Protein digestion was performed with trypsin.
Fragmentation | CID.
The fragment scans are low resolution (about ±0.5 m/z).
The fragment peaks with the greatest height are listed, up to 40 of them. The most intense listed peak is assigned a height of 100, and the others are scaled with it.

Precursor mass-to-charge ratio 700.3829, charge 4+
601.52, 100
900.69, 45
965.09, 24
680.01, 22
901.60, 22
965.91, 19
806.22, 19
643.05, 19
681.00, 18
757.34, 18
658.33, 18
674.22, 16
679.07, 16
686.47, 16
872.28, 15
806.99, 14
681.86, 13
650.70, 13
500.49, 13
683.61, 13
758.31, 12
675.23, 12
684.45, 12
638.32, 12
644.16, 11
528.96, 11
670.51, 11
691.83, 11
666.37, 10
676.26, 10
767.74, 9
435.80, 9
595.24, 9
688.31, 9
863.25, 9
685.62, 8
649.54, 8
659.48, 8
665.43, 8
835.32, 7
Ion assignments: 900.69: y17 2+; 965.09: y18 2+; 643.05: b11 2+; 757.34: b6; 658.33: b5; 872.28: y16 2+; 500.49: b8 2+; 683.61: y6; 528.96: b9 2+; 435.80: b7 2+; 659.48: b5 isotope; 665.43: y6-H2O
Best hit: (cam)-SRDIEVLEGMPLFAELSGNLVPVKK
Reliability: 0.20
Also possible: SRDIE(cam)VLEGMPLFAELSGNLVPVKK - 0.05; SRD(cam)IEVLEGMPLFAELSGNLVPVKK - 0.05
Precursor neutral mass: 2797.502 Da